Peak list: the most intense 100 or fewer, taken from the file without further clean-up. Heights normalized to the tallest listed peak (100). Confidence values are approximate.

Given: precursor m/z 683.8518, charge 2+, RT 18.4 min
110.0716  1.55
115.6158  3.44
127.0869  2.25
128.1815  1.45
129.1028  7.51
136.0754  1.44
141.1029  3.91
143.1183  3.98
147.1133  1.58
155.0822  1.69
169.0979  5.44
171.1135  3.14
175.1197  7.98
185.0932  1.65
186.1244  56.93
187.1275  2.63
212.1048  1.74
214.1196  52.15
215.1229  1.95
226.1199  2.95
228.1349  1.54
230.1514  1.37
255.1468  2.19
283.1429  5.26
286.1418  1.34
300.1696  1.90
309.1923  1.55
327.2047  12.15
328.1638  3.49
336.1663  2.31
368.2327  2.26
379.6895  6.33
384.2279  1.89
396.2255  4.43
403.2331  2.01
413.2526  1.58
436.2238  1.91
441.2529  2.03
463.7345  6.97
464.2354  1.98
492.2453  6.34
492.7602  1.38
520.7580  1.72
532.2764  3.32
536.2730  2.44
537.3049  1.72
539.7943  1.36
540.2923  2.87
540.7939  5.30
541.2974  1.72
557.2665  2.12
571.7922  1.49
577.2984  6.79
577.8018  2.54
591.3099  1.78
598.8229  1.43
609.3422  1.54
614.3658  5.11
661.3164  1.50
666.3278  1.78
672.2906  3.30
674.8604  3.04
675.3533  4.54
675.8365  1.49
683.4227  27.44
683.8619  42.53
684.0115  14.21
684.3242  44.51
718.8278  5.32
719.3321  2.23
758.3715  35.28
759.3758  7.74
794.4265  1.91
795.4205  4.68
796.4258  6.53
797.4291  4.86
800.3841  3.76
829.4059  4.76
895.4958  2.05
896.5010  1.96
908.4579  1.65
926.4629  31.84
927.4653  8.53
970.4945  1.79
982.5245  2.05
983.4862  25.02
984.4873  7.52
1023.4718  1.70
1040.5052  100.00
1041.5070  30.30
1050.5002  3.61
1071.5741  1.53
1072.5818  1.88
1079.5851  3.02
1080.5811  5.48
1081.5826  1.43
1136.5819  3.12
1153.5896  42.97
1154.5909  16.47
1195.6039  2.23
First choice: NVIGGPAPEEVER [90%]
Modified residues: none
Chemical formula: C58H95N17O21
Bond coverage: 10 of 12
Protein match: Argininosuccinate lyase (argH, O74026)
Measured neutral mass: 1365.689 Da
Residues whose order the peaks leave open: N1-V2, V11-E12
Peaks accounted for: 127.0869 -> int GP-CO, 141.1029 -> int PA-CO, 143.1183 -> int IG-CO, 155.0822 -> int GP, 169.0979 -> int PA, 171.1135 -> int IG, 175.1197 -> y1, 186.1244 -> a2, 187.1275 -> a2 isotope, 212.1048 -> int GGP, 214.1196 -> b2, 215.1229 -> b2 isotope, 226.1199 -> int GPA, 228.1349 -> int IGG, 283.1429 -> int GGPA, 309.1923 -> b3-H2O, 327.2047 -> b3, 379.6895 -> y6++, 384.2279 -> b4, 403.2331 -> y3, 413.2526 -> a5, 441.2529 -> b5, 463.7345 -> y8++, 464.2354 -> y8++ isotope, 492.2453 -> y9++, 520.7580 -> y10++, 532.2764 -> y4, 577.2984 -> y11++, 577.8018 -> y11++ isotope, 609.3422 -> b7, 661.3164 -> y5, 758.3715 -> y6, 759.3758 -> y6 isotope, 829.4059 -> y7, 908.4579 -> y8-H2O, 926.4629 -> y8, 927.4653 -> y8 isotope, 983.4862 -> y9, 984.4873 -> y9 isotope, 1023.4718 -> y10-NH3, 1040.5052 -> y10, 1041.5070 -> y10 isotope, 1153.5896 -> y11, 1154.5909 -> y11 isotope

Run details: The study covers Nitratidesulfovibrio vulgaris str. Hildenborough and Methanococcus maripaludis S2. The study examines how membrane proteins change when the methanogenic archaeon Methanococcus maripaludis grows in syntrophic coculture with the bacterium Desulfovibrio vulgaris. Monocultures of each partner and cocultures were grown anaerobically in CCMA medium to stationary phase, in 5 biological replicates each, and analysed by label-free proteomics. Sample details: material: whole cells; medium: CCMA medium, anaerobic, 37 °C; time: stationary phase. For digestion, trypsin was used. The instrument was Orbitrap Exploris 480, and the fragmentation method was HCD.